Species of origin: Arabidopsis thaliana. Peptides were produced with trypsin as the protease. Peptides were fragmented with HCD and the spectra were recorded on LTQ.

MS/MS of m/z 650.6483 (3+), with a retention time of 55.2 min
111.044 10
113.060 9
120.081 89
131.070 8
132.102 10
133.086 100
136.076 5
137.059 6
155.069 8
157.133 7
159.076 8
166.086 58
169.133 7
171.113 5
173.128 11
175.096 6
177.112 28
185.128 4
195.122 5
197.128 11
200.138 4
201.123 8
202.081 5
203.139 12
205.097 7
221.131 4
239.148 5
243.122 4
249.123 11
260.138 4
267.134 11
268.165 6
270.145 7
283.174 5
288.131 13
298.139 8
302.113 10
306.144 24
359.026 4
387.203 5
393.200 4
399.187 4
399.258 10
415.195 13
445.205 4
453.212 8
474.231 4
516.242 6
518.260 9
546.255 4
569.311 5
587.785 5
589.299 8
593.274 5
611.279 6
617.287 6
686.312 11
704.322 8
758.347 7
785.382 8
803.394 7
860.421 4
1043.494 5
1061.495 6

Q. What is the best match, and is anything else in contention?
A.
  TPAEFASVGSNIFGTFGTF | 99%

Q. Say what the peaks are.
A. 120.081: immonium F; 159.076: int(AS); 166.086: y1; 171.113: a2; 202.081: int(SN); 205.097: int(FG); 249.123: y2-H2O; 267.134: y2; 270.145: b3; 298.139: int(PAE); 306.144: y3-H2O; 399.187: b4; 445.205: int(PAEF); 453.212: y4-H2O; 516.242: int(PAEFA); 518.260: a5; 546.255: b5; 589.299: a6; 611.279: y6-H2O; 617.287: b6; 686.312: b7-H2O; 704.322: b7; 758.347: y7-H2O; 785.382: b8-H2O; 803.394: b8; 860.421: b9; 1043.494: b11-H2O; 1061.495: b11

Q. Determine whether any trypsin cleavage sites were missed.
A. No, none.

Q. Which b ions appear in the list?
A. b3, b4, b5, b6, b7, b8, b9 and b11.

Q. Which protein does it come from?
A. Glutathione S-transferase DHAR1, mitochondrial (DHAR1, Q9FWR4), residues 91 to 109.